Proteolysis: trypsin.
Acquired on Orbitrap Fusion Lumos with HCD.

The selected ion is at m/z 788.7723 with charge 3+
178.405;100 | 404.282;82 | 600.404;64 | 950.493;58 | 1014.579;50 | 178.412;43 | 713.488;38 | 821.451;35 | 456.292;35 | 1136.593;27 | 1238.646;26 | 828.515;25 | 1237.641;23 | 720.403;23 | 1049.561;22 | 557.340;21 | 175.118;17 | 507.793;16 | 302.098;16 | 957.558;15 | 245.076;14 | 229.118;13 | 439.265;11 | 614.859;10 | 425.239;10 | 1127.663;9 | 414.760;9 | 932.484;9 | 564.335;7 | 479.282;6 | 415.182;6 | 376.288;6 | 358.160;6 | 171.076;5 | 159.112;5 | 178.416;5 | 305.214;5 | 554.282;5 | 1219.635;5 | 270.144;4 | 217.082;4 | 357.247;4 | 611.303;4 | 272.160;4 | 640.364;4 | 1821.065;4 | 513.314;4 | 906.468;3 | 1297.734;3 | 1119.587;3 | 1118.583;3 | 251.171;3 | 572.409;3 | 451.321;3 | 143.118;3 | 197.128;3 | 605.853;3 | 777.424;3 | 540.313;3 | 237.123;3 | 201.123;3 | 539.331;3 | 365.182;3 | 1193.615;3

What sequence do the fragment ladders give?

With m/z 788.7723 and charge 3+, the precursor has a neutral mass of 2363.295 Da.

y ions in order from the C-terminus, measured from water plus a proton (19.018):
y1 175.118: +156.100 = R
y ion 456.292: +281.174 = residues left unassigned
y ion 557.340: +101.048 = T
y ion 720.403: +163.063 = Y
y ion 821.451: +101.048 = T
y ion 950.493: +129.042 = E
y ion 1049.561: +99.068 = V
y ion 1136.593: +87.032 = S
y ion 1237.641: +101.048 = T
Remaining mass between the last y ion and MH+: 1126.66 = residues left unassigned

Stepping through the b ions from the N-terminus, beginning from a proton (1.007):
b1 404.282: +403.275 = V with the terminal +304.21
b3 600.404: +196.122 = a gap, perhaps P + V
b4 713.488: +113.084 = L/I
b5 828.515: +115.027 = D
b6 957.558: +129.043 = E
b7 1014.579: +57.021 = G
b8 1127.663: +113.084 = L/I

What the steps support is [TMTpro]-V<gap 196.122>LDEGLTSVETYT<gap 281.174>R; they leave the rest open. L is written for L/I.

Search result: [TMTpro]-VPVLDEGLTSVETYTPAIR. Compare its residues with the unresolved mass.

196.122 = PV (calculated 196.121)
281.174 = PAI (calculated 281.174)
The peptide's calculated mass is 2363.291 Da.

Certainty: 0.99
Peak labels:
y1: 175.12
PV internal: 197.13
LD-CO internal: 201.12
DE-CO internal: 217.08
LD internal: 229.12
DE internal: 245.08
TPA internal: 270.14
GLT internal: 272.16
DEG internal: 302.10
cleaved tag: 305.21
LDE internal: 358.16
a1: 376.29
b1: 404.28
LDEG internal: 415.18
PVLD internal: 425.24
y4-NH3: 439.27
y4: 456.29
y5-H2O: 539.33
y5-NH3: 540.31
PVLDE internal: 554.28
y5: 557.34
a3: 572.41
b3: 600.40
PVLDEG internal: 611.30
b4: 713.49
y6: 720.40
y7: 821.45
b5: 828.52
y17^2: 932.48
y8: 950.49
b6: 957.56
b7: 1014.58
y9: 1049.56
y10-H2O: 1118.58
y10-H2O M+1: 1119.59
b8: 1127.66
y10: 1136.59
y11-H2O: 1219.64
y11: 1237.64
y11 M+1: 1238.65
b10-H2O: 1297.73